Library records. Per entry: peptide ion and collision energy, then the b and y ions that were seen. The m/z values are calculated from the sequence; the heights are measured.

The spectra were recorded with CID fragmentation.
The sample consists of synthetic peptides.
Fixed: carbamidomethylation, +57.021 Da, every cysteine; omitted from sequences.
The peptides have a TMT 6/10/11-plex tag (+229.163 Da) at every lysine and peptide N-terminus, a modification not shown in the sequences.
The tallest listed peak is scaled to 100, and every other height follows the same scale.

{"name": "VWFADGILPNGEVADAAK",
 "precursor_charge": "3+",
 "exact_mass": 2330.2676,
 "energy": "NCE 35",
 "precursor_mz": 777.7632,
 "Mz": [329.24, 376.28, 447.31, 515.32, 518.35, 600.82, 633.38, 657.37, 662.39, 704.41, 733.42, 742.42, 803.48, 848.45, 905.47, 1018.56, 1131.64, 1200.64, 1399.76],
 "intensity": [3, 61, 58, 6, 19, 74, 29, 19, 6, 42, 10, 3, 13, 3, 10, 77, 100, 16, 10],
 "annotation": ["b1", "y1", "y2", "b2", "y3", "y10++", "y4", "y11++", "b3", "y5", "b4", "y13++", "y6", "b5", "b6", "b7", "b8", "y10", "b11"]}

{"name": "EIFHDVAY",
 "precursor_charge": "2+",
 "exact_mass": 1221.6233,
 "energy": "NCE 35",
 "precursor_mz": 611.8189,
 "Mz": [253.12, 378.72, 436.23, 472.30, 485.76, 521.28, 619.37, 756.42, 871.45, 970.52],
 "intensity": [2, 5, 86, 25, 80, 100, 6, 5, 3, 1],
 "annotation": ["y2", "b4++", "b5++", "b2", "b6++", "b7++", "b3", "b4", "b5", "b6"]}

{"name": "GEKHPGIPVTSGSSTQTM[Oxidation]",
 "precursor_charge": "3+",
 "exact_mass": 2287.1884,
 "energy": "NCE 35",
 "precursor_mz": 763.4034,
 "Mz": [267.10, 387.25, 395.16, 416.23, 455.78, 496.21, 504.31, 532.82, 583.24, 589.36, 637.88, 670.27, 687.42, 727.29, 737.94, 773.49, 781.46, 809.97, 814.32, 853.49, 897.00, 910.55, 915.37, 936.99, 947.53, 1001.51, 1011.55, 1014.44, 1062.08, 1111.49, 1177.71, 1378.65],
 "intensity": [11, 1, 2, 2, 39, 3, 2, 7, 2, 72, 12, 3, 18, 22, 8, 2, 5, 8, 3, 15, 8, 8, 4, 2, 15, 1, 100, 1, 28, 12, 4, 8],
 "annotation": ["y2", "b3++", "y3", "b2", "b4++", "y4", "b5++", "b6++", "y5", "b7++", "b8++", "y6", "b9++", "y7", "b10++", "b3", "b11++", "b12++", "y8", "b13++", "b14++", "b4", "y9", "y16++", "b15++", "y17++", "b16++", "y10", "b17++", "y11", "b7", "y14"]}

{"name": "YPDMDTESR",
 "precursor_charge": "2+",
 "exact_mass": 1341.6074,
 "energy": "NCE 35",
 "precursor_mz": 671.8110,
 "Mz": [262.15, 391.19, 393.23, 475.70, 490.29, 492.24, 605.31, 607.27, 736.35, 738.31, 851.38, 853.34, 950.39, 952.43, 1081.47, 1168.50],
 "intensity": [33, 1, 47, 3, 2, 98, 88, 33, 6, 89, 100, 5, 90, 9, 41, 8],
 "annotation": ["y2", "y3", "b1", "y8++", "b2", "y4", "b3", "y5", "b4", "y6", "b5", "y7", "y8", "b6", "b7", "b8"]}

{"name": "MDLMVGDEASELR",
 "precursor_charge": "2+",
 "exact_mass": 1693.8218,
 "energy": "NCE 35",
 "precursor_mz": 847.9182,
 "Mz": [288.20, 361.21, 417.25, 476.24, 504.28, 575.31, 589.32, 704.36, 720.36, 819.43, 876.45, 975.47, 991.48, 1106.51, 1120.52, 1191.56, 1219.60, 1278.59, 1334.63, 1407.63, 1520.72],
 "intensity": [22, 10, 1, 77, 3, 29, 26, 100, 49, 46, 40, 22, 88, 25, 25, 10, 70, 5, 19, 33, 11],
 "annotation": ["y2", "b1", "y3", "b2", "y4", "y5", "b3", "y6", "b4", "b5", "b6", "y9", "b7", "y10", "b8", "b9", "y11", "b10", "y12", "b11", "b12"]}

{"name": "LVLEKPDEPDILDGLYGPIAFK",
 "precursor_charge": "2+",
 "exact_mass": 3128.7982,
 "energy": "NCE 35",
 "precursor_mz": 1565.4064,
 "Mz": [523.34, 555.41, 594.38, 684.45, 707.47, 804.52, 854.50, 861.54, 968.56, 997.07, 1024.60, 1041.71, 1045.06, 1135.14, 1137.69, 1138.76, 1163.65, 1194.71, 1212.18, 1223.69, 1253.79, 1268.72, 1304.24, 1309.74, 1344.75, 1377.77, 1382.83, 1394.28, 1422.82, 1479.88, 1535.90, 1594.91, 1650.93, 1707.99, 1747.98, 1821.08, 1877.03, 1936.10, 1992.05, 1993.13],
 "intensity": [6, 1, 9, 9, 1, 10, 1, 20, 2, 2, 12, 39, 3, 6, 2, 2, 4, 100, 2, 12, 63, 5, 5, 15, 3, 6, 23, 9, 8, 7, 19, 24, 4, 10, 22, 12, 32, 77, 5, 3],
 "annotation": ["y2", "b3", "y3", "b4", "y4", "y5", "b11++", "y6", "b13++", "b14++", "y7", "b5", "y17++", "b16++", "y8", "b6", "b17++", "y9", "b18++", "y18++", "b7", "b19++", "b20++", "y10", "y20++", "b21++", "b8", "y21++", "y11", "b9", "y12", "b10", "y13", "b11", "y14", "b12", "y15", "b13", "y16", "b14"]}

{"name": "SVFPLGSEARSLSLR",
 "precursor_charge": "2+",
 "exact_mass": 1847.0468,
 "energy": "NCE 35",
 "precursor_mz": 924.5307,
 "Mz": [288.20, 317.20, 375.24, 416.27, 466.27, 488.32, 563.34, 575.35, 594.84, 637.36, 643.36, 660.39, 680.87, 716.90, 731.45, 737.42, 766.43, 773.48, 780.93, 802.49, 830.50, 837.47, 917.53, 931.53, 1018.56, 1046.57, 1075.59, 1117.61, 1188.67, 1273.71, 1285.72, 1360.74, 1432.79, 1473.83, 1531.86, 1560.86, 1673.94],
 "intensity": [3, 20, 9, 51, 2, 11, 100, 32, 3, 6, 15, 9, 3, 28, 8, 8, 22, 28, 17, 63, 22, 60, 5, 2, 14, 77, 15, 12, 5, 28, 46, 9, 14, 25, 3, 6, 63],
 "annotation": ["y2", "b1", "y3", "b2", "y8++", "y4", "b3", "y5", "y11++", "b10++", "y12++", "b4", "b11++", "y13++", "y6", "b12++", "y14++", "b5", "b13++", "y7", "b6", "b14++", "b7", "y8", "y9", "b8", "y10", "b9", "y11", "b10", "y12", "b11", "y13", "b12", "y14", "b13", "b14"]}

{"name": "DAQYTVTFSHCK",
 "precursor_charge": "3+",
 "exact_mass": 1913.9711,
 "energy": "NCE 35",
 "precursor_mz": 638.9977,
 "Mz": [337.19, 345.20, 376.28, 380.70, 416.23, 504.76, 536.31, 544.29, 554.29, 604.82, 673.37, 686.35, 690.34, 707.36, 750.38, 760.40, 770.36, 785.90, 808.40, 907.47, 1008.51, 1107.58, 1155.59, 1242.62],
 "intensity": [31, 8, 32, 17, 5, 27, 100, 25, 9, 7, 52, 2, 7, 27, 3, 59, 13, 7, 30, 45, 33, 3, 5, 13],
 "annotation": ["y3++", "b1", "y1", "y4++", "b2", "y6++", "y2", "b3", "y7++", "y8++", "y3", "y9++", "b10++", "b4", "y10++", "y4", "b11++", "y11++", "b5", "y5", "y6", "y7", "b8", "b9"]}

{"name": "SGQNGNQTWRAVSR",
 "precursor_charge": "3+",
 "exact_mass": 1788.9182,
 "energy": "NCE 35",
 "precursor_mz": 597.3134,
 "Mz": [175.12, 181.11, 216.63, 262.15, 294.68, 317.20, 361.22, 374.22, 387.72, 432.26, 438.25, 502.28, 559.30, 587.81, 616.33, 644.83, 673.35, 679.84, 708.86, 715.36, 737.37, 764.89, 774.44, 787.39, 808.41, 875.48, 915.45, 1016.50],
 "intensity": [8, 2, 1, 8, 2, 9, 8, 9, 7, 25, 4, 29, 13, 51, 17, 7, 100, 31, 6, 30, 34, 42, 6, 25, 74, 2, 8, 6],
 "annotation": ["y1", "y3++", "y4++", "y2", "y5++", "b1", "y3", "b2", "y6++", "y4", "y7++", "b3", "y9++", "y10++", "b4", "y11++", "b5", "b10++", "y12++", "b11++", "y13++", "b12++", "y6", "b6", "b13++", "y7", "b7", "b8"]}

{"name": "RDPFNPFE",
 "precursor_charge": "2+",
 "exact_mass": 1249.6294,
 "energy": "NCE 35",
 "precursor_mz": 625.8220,
 "Mz": [295.13, 373.21, 386.27, 392.18, 430.23, 478.76, 501.30, 506.22, 552.30, 598.35, 745.42, 750.35, 859.46, 865.37],
 "intensity": [10, 4, 8, 37, 74, 52, 100, 12, 51, 2, 11, 65, 51, 2],
 "annotation": ["y2", "b4++", "b1", "y3", "b5++", "b6++", "b2", "y4", "b7++", "b3", "b4", "y6", "b5", "y7"]}

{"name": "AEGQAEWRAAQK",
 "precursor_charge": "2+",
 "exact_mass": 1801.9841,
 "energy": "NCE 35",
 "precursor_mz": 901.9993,
 "Mz": [301.21, 376.28, 430.25, 487.27, 494.80, 504.33, 559.32, 575.37, 579.30, 594.84, 614.82, 615.33, 646.41, 650.34, 658.87, 686.37, 687.38, 714.37, 751.90, 802.51, 815.41, 988.59, 1001.49, 1117.63, 1157.59, 1188.67, 1228.63, 1299.66, 1316.73, 1373.75, 1427.72, 1502.79],
 "intensity": [7, 16, 24, 11, 13, 14, 1, 12, 4, 4, 3, 26, 29, 6, 7, 28, 100, 16, 11, 11, 85, 92, 9, 13, 13, 15, 4, 11, 4, 29, 15, 11],
 "annotation": ["b1", "y1", "b2", "b3", "y6++", "y2", "y7++", "y3", "b8++", "y8++", "b9++", "b4", "y4", "b10++", "y9++", "b5", "y10++", "b11++", "y11++", "y5", "b6", "y6", "b7", "y7", "b8", "y8", "b9", "b10", "y9", "y10", "b11", "y11"]}

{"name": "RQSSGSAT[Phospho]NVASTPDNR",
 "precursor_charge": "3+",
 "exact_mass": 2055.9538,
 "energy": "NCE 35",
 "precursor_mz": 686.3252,
 "Mz": [289.16, 301.18, 344.70, 345.16, 373.21, 386.27, 404.19, 416.73, 430.22, 452.25, 487.24, 501.24, 514.33, 542.75, 577.75, 599.77, 601.36, 602.29, 613.26, 649.31, 656.78, 689.32, 728.34, 745.42, 760.36, 772.32, 778.87, 827.39, 832.45, 836.35, 859.43, 884.91, 903.48, 941.93, 973.47, 1084.50, 1154.48, 1198.54],
 "intensity": [46, 2, 2, 2, 3, 2, 1, 4, 3, 6, 2, 11, 2, 5, 4, 7, 7, 10, 5, 45, 18, 3, 5, 3, 51, 1, 6, 10, 2, 100, 8, 76, 3, 5, 19, 1, 1, 2],
 "annotation": ["y2", "b3++", "b4++", "y6++", "b5++", "b1", "y3", "b6++", "y8++", "b7++", "y9++", "y4", "b2", "b8++", "y10++", "b9++", "b3", "y5", "y11++", "b10++", "y12++", "y6", "b12++", "b5", "y7", "y15++", "b13++", "b14++", "b6", "y16++", "y8", "b15++", "b7", "b16++", "y9", "b8", "y10", "b9"]}

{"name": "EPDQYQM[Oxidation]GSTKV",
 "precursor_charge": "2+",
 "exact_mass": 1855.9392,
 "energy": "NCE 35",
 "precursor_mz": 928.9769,
 "Mz": [359.21, 456.27, 475.34, 571.29, 576.39, 663.42, 699.35, 720.45, 749.87, 862.41, 867.48, 870.44, 990.47, 995.54, 1137.51, 1158.60, 1281.56, 1286.66, 1401.69, 1498.74],
 "intensity": [20, 2, 5, 100, 3, 2, 6, 7, 51, 4, 4, 12, 3, 2, 1, 4, 1, 51, 1, 14],
 "annotation": ["b1", "b2", "y2", "b3", "y3", "y4", "b4", "y5", "y11++", "b5", "y6", "b11++", "b6", "y7", "b7", "y8", "b9", "y9", "y10", "y11"]}